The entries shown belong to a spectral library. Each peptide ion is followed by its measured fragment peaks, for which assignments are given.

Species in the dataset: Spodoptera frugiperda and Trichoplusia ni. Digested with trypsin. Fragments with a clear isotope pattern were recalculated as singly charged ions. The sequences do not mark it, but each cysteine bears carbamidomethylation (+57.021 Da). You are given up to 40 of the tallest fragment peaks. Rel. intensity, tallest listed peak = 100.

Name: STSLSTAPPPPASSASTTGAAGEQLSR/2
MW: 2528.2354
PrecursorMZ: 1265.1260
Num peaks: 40
126.055 5
167.118 2 internal-PP-CO
175.119 2 y1
195.113 4 internal-PP
240.098 2
242.113 2
258.108 3 b3-H2O
262.151 1 y2
266.150 2 internal-APP
329.146 2 internal-AAGE
353.181 3 internal-PPAS
371.192 4 b4-H2O
397.207 1
412.182 1
424.219 4
442.230 3
460.250 2
481.202 2
503.295 2 y4
523.249 2
541.262 1
576.272 2
594.288 3
612.298 4
630.310 2 b7-H2O
689.356 2 y6
760.394 2 y7
888.453 2 y9
989.501 2 y10
1177.582 3 y12
1248.636 1
1335.649 3 y14
1422.679 3 y15
1590.774 6 y17
1669.816 3 y18-H2O
1687.823 64 y18
1784.876 44 y19
1863.908 5 y20-H2O
1881.928 100 y20
1884.920 1
Confidence: near certain, 99%

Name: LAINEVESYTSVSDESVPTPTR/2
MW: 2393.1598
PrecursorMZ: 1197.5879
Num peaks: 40
157.134 8 a2
175.119 10 y1
185.128 19 b2
226.083 5 internal-NE-H2O
228.134 14 internal-IN
229.118 5 internal-EV
244.093 31 internal-NE
298.212 5 b3
299.171 7 internal-AIN
325.150 6 internal-NEV-H2O
340.150 5
343.161 25 internal-NEV
356.193 10 y3-NH3
357.176 21 internal-INE
373.219 20 y3
428.213 24 internal-AINE
456.248 8 internal-INEV
472.203 7 internal-NEVE
510.258 10
524.271 8 b5-NH3
527.285 17
541.299 15 b5
553.313 6 y5-H2O
554.295 10 y5-NH3
571.320 100 y5
595.347 5
656.324 5
670.388 13 y6
757.420 20 y7
886.462 37 y8
1001.489 13 y9
1088.522 57 y10
1187.594 18 y11
1274.623 44 y12
1375.671 65 y13
1538.732 29 y14
1625.765 53 y15
1736.787 15 y16-H2O
1754.806 51 y16
1853.874 19 y17
Confidence: near certain, 99%

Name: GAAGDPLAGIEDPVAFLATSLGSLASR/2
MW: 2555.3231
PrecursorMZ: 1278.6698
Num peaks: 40
175.119 6 y1
183.150 15 internal-PL-CO
200.104 6 b3
211.144 17 internal-PL
228.172 6
244.093 10 internal-AGD
262.151 3 y2
282.182 15 internal-PLA
283.106 3
333.189 5 y3
339.203 17 internal-PLAG
372.151 12 b5
410.240 3
424.293 7
440.213 7
452.287 8 internal-PLAGI
454.230 8
511.252 6
582.286 21 b7
590.326 12 y6
653.326 17 b8
696.359 19
703.411 3 y7
710.345 7 b9
790.441 10 y8
823.432 7 b10
891.488 18 y9
962.526 26 y10
1075.614 21 y11
1222.679 23 y12
1293.713 24 y13
1489.837 100 y15
1491.831 16
1604.879 23 y16
1733.912 14 y17
1735.922 3
1847.965 5
1904.024 15 y19
1905.010 29
1975.049 14 y20
Confidence: near certain, 99%

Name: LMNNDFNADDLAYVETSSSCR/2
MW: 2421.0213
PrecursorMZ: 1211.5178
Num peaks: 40
120.081 13 imm(F)
136.076 16 imm(Y)
169.134 26
175.119 22 y1
184.072 9
216.098 10
217.137 31 a2
229.093 28 internal-NN
230.077 9 internal-ND
245.131 14 b2
246.091 9 internal-MN
327.094 11
344.119 29 internal-NND
377.146 9 internal-NDF
392.183 16 internal-YVE
422.183 14 y3
463.221 11 internal-DLAY
475.161 9 internal-MNND
491.188 10 internal-NNDF
509.213 22 y4
588.251 9 b5
596.244 33 y5
660.297 27
678.311 10
697.292 64 y6
759.364 10
760.352 15
808.318 15 y7-H2O
826.334 100 y7
925.404 79 y8
1088.467 96 y9
1159.503 86 y10
1180.586 14
1272.589 44 y11
1387.613 47 y12
1502.646 45 y13
1573.674 21 y14
1670.694 8 y15-NH3
1687.724 44 y15
1834.798 18 y16
Confidence: near certain, 99%